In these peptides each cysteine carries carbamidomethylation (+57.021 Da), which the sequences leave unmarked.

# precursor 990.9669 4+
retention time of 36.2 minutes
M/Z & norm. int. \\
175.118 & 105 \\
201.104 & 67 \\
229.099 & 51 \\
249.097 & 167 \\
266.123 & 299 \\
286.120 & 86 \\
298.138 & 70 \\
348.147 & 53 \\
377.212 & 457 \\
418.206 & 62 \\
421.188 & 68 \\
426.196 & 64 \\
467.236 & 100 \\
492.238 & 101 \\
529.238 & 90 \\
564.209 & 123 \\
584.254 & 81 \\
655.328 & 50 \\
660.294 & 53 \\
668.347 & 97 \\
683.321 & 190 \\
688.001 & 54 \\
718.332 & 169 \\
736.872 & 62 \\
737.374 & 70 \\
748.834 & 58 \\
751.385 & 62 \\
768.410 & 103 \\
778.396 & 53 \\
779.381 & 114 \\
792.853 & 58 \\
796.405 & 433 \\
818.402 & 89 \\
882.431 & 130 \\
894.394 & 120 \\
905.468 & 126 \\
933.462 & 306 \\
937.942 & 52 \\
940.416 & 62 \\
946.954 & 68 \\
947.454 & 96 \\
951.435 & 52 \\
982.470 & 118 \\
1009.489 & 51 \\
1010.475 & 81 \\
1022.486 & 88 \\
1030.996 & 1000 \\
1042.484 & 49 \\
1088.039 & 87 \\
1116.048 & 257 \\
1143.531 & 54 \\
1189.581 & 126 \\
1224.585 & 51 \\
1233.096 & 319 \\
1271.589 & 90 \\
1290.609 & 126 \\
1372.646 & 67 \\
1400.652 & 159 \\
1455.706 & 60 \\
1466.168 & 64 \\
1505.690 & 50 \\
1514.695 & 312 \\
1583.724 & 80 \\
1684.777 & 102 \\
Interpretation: HQGFNVLHPMGYDSFGLPAEQYAIQTGQRPEDTTR, 0.99
Mods: none
Intensity explained: 86%
Cleavages seen: 22 of 34
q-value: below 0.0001
Protein: Leucine--tRNA ligase (leuS, A5FMG2)
Protein positions: 67-101
Taxon: Flavobacterium johnsoniae
Neutral mass: 3959.838 Da
Ion assignments: y1 175.118; y3 377.212; y4 492.238; y6 718.332; y13(2+) 736.872; y14(2+) 818.402; y15(2+) 882.431; y16(2+) 946.954; y17(2+) 982.470; y18(2+) 1030.996; y20(2+) 1116.048; y21(2+) 1189.581; y22(2+) 1233.096; y23(2+) 1290.609; y25(2+) 1400.652; y26(2+) 1466.168; y27(2+) 1514.695; b2 266.123; b5 584.254; b6 683.321; b7 796.405; b8 933.462; b8(2+) 467.236; b13(2+) 748.834; b16(2+) 894.394; y9-NH3 1042.484; y11-NH3 1271.589; y13-NH3 1455.706; y16-H2O(2+) 937.942; y18-NH3(2+) 1022.486; y22-NH3(2+) 1224.585; y27-H2O(2+) 1505.690; b2-NH3 249.097; b7-H2O 778.396; b7-NH3 779.381; a6 655.328; a7 768.410; a8 905.468; internal-PM-CO 201.104; internal-PM 229.099; internal-PMG 286.120; internal-PAE 298.138; internal-GFNV 418.206; internal-PAEQ 426.196; internal-PMGYD 564.209; internal-PAEQYA 660.294; y13(2+) isotope 737.374; y16(2+) isotope 947.454

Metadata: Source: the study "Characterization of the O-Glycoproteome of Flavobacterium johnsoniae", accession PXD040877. The specimen is from Flavobacterium johnsoniae UW101. Experimental condition: strain: UW101; material: soluble fraction; extract: SDS-PAGE gel bands, trypsin digest. The digest was prepared with trypsin. Spectrometer: Orbitrap Fusion Lumos.